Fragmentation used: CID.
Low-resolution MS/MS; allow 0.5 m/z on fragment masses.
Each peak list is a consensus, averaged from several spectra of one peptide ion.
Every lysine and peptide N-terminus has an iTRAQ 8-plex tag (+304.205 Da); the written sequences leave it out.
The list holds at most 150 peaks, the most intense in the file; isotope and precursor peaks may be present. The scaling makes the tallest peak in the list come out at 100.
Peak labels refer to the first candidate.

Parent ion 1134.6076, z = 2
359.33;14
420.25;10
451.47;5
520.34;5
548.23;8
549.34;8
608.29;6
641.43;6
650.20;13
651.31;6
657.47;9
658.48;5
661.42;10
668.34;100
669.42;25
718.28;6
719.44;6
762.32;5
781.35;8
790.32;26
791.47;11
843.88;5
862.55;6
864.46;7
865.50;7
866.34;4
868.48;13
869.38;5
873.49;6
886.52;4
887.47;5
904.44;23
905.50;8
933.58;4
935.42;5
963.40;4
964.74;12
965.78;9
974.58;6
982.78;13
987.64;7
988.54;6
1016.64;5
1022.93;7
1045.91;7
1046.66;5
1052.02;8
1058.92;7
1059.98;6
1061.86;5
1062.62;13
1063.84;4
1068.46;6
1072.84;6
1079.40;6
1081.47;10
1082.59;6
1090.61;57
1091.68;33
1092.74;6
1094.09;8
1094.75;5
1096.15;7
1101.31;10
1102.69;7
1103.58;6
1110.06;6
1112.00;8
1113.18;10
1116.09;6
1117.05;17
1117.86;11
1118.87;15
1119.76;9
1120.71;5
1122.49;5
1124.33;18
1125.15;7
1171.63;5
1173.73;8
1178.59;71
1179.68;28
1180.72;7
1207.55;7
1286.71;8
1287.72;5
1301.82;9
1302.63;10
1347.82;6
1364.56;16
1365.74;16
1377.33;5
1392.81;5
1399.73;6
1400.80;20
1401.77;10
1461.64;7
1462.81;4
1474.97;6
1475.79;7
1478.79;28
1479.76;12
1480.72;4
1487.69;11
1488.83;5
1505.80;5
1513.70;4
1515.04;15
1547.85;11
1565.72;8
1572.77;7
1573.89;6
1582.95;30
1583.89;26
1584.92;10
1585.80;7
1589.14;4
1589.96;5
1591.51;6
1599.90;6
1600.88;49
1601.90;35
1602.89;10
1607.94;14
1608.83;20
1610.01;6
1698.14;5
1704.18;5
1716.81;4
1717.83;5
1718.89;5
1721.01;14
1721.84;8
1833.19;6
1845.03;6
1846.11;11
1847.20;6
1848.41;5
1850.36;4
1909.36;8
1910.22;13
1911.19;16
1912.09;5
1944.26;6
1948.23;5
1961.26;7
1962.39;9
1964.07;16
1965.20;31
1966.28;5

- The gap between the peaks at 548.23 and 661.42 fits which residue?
  The two peaks differ by 113.19; this matches leucine or isoleucine (L/I), residue mass 113.08.

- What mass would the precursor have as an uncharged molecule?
  2267.201 Da, obtained as 2 × (m/z − 1.00728).

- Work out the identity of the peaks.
  359.33 is y3; 520.34 is a2; 548.23 is b2; 661.42 is b3; 668.34 is y6; 669.42 is y6 13C; 781.35 is y7; 790.32 is b4; 791.47 is b4 13C; 868.48 is y8; 869.38 is y8 13C; 886.52 is b5-H2O; 887.47 is b5-NH3; 904.44 is b5; 905.50 is b5 13C; 1062.62 is a6; 1081.47 is y10; 1082.59 is y10 13C; 1090.61 is b6; 1091.68 is b6 13C; 1178.59 is y11; 1179.68 is y11 13C; 1286.71 is b8; 1287.72 is b8 13C; 1364.56 is y12; 1365.74 is y12 13C; 1400.80 is b9; 1401.77 is b9 13C; 1478.79 is y13; 1479.76 is y13 13C; 1487.69 is b10; 1488.83 is b10 13C; 1582.95 is b11-H2O; 1600.88 is b11; 1601.90 is b11 13C; 1607.94 is y14; 1721.01 is y15; 1721.84 is y15 13C

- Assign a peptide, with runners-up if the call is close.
  GWLENWPVNSLPPDLAR [99%]